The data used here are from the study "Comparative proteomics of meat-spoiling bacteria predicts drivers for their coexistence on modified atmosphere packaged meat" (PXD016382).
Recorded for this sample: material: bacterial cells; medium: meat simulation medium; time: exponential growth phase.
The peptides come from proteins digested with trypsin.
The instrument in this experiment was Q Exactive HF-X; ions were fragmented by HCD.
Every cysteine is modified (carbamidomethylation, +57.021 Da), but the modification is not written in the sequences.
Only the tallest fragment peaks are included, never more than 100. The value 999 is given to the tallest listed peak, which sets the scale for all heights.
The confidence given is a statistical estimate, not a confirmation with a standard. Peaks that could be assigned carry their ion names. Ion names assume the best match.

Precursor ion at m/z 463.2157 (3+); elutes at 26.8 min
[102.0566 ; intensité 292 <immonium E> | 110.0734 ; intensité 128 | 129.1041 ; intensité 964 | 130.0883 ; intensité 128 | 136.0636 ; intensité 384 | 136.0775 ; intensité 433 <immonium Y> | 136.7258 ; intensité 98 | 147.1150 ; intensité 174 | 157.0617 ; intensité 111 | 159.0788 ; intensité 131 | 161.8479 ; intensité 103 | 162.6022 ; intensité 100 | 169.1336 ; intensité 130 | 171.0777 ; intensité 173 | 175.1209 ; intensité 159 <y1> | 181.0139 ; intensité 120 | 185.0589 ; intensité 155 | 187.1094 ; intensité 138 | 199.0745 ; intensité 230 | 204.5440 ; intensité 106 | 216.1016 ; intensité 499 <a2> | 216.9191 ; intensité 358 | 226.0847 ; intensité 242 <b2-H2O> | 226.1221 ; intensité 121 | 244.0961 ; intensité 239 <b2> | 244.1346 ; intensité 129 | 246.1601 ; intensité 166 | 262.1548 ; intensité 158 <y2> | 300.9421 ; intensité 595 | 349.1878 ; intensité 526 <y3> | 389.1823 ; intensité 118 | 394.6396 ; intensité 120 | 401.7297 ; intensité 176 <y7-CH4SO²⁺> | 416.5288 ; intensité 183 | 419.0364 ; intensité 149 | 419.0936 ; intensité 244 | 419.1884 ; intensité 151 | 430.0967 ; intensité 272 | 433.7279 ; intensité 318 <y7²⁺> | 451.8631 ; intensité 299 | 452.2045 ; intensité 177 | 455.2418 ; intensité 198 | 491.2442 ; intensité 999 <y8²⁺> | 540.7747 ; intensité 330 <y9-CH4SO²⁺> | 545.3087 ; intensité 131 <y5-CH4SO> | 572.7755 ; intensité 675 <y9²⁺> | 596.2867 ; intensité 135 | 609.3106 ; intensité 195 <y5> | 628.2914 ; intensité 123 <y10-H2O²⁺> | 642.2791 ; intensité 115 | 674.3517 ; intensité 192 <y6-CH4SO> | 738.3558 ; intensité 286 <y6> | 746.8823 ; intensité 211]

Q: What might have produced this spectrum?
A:
- NEYDKEM(ox)LSSR [0.99]

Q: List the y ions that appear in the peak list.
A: y1, y2, y3, y5, y6, y7, y8 and y9.

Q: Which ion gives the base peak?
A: The m/z 491.2442 peak is y8²⁺, meaning the last 8 residues (DKEMLSSR), charge 2+.

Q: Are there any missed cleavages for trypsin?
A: 1, C-terminal to K5.

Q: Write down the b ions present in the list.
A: b2.